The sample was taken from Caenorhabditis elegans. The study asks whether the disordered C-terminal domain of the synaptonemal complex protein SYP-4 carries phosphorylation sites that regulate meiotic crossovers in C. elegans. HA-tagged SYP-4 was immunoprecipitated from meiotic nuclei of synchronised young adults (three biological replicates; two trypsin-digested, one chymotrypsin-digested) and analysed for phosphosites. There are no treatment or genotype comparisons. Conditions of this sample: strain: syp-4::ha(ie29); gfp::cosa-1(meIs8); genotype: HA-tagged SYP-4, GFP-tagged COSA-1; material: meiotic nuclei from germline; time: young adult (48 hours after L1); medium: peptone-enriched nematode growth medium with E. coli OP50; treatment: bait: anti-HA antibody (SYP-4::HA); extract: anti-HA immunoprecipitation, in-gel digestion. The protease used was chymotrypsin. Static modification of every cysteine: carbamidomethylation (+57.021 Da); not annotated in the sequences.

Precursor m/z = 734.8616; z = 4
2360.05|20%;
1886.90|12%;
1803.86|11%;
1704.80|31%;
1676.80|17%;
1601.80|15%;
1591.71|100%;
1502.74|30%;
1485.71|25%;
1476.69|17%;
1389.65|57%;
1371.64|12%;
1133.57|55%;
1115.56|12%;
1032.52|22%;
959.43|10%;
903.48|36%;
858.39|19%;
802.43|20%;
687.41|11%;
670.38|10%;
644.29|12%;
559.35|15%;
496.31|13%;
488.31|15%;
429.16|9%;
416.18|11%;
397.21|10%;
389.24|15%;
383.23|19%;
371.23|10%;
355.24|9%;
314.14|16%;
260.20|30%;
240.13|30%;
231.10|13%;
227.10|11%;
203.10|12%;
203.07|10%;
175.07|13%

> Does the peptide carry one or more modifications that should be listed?
No modifications to list.

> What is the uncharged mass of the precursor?
The expression (m/z − 1.00728) × 4 evaluates to 2935.417 Da.

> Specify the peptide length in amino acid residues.
27 residues.

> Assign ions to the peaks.
260.20 = y2 +KL | 389.24 = y3 +E | 488.31 = y4 +V | 559.35 = y5 +A | 687.41 = y6 +Q | 802.43 = y7 +D | 903.48 = y8 +T | 1032.52 = y9 +E | 1133.57 = y10 +T | 203.07 = b2 +DS | 429.16 = b4 +PE | 644.29 = b6 +SK | 858.39 = b8 +VD | 959.43 = b9 +T | 1476.69 = b14 | 1591.71 = b15 +D | 1704.80 = b16 +L | 1803.86 = b17 +V | 371.23 = y3-H2O | 670.38 = y6-NH3 | 1115.56 = y10-H2O | 314.14 = b6-NH3^2 | 1886.90 = b18-H2O | 175.07 = a2 | 1676.80 = a16 | 203.10 = int(TE-CO) | 227.10 = int(PE) | 231.10 = int(TE) | 416.18 = int(TDQA)

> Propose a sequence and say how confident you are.
DSPESKVDTKSSNTDLVTETDQAVEKL
P(correct): 99%